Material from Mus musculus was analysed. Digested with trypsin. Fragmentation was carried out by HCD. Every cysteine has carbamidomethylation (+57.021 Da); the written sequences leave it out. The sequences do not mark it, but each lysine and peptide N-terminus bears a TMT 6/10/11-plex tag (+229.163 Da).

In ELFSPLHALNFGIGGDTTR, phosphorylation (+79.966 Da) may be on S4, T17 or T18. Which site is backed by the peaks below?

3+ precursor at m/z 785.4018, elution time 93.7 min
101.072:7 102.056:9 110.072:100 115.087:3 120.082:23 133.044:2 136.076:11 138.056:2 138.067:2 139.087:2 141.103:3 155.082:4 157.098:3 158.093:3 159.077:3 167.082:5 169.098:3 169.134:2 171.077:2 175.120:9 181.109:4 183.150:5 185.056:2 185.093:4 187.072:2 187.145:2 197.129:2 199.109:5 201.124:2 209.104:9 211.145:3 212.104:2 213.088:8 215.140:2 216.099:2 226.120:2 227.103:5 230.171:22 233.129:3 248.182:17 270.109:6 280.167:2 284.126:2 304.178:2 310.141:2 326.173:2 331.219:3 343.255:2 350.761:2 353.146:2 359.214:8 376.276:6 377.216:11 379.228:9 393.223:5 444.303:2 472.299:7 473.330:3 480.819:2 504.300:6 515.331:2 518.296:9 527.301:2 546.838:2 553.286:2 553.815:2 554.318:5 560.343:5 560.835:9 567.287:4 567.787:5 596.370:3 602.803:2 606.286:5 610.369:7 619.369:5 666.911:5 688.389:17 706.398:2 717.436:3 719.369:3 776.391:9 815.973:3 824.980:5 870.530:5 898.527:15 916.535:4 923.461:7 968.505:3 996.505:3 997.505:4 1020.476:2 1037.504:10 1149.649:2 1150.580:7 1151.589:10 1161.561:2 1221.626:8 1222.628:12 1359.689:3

The site is S4: ELFS[Phospho]PLHALNFGIGGDTTR. The assignment to S4 agrees with y3 at 377.216, y8 at 776.391 and y10 at 1037.504, while the assignment to T17 does not. Localization to S4 is in line with y3 at 377.216, y8 at 776.391 and y10 at 1037.504; localization to T18 is not.

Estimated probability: 99%
Fragment annotation: 102.056 imm. E | 110.072 imm. H | 120.082 imm. F | 158.093 y1-NH3 | 175.120 y1 | 181.109 internal HA-CO | 183.150 internal PL-CO | 209.104 internal HA | 211.145 internal PL | 230.171 tag ion | 331.219 a1 | 359.214 b1 | 377.216 y3 | 444.303 a2 | 472.299 b2 | 518.296 b7-H3PO4++ | 553.815 b8-H3PO4++ | 567.287 b7++ | 567.787 b7++ 13C | 602.803 b8++ | 606.286 y6 | 619.369 b3 | 688.389 b4-H3PO4 | 719.369 y7 | 776.391 y8 | 898.527 b6-H3PO4 | 923.461 y9 | 968.505 a6 | 996.505 b6 | 997.505 b6 13C | 1020.476 y10-NH3 | 1037.504 y10 | 1150.580 y11 | 1221.626 y12 | 1222.628 y12 13C